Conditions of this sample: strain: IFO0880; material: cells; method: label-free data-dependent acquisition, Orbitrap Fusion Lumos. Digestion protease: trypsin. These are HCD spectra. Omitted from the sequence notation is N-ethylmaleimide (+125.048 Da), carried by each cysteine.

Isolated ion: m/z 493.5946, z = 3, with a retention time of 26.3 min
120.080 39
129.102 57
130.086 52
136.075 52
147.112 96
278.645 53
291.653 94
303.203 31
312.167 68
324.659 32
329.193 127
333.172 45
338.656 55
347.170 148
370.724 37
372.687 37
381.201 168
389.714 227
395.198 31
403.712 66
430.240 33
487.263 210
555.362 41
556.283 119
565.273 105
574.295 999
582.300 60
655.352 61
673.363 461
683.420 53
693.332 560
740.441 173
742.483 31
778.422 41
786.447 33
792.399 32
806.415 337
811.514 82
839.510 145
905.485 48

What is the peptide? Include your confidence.
LEHGQQIVSGTPGR
Reliability: secure, 99%
Also possible: none

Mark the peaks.
574.295 y6, 693.332 b6, 673.363 y7, 806.415 b7, 487.263 y5, 347.170 b6^2, 329.193 y3, 556.283 y6-18, 565.273 b5, 312.167 y3-17, 403.712 b7^2, 655.352 y7-18, 338.656 b6-17^2, 278.645 y6-18^2, 905.485 b8, 778.422 a7, 786.447 y8, 430.240 y4, 395.198 b7-17^2

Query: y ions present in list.
y3, y4, y5, y6, y7 and y8.

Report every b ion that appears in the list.
b5, b6, b7 and b8.

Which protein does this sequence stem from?
RNA helicase (RHTO0S_07e08218g, A0A061B629, Rhodotorula toruloides), residues 138 to 151 (shared; other genes: 2).

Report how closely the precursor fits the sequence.
The calculated m/z is 493.5952, so the error is -1.2 ppm.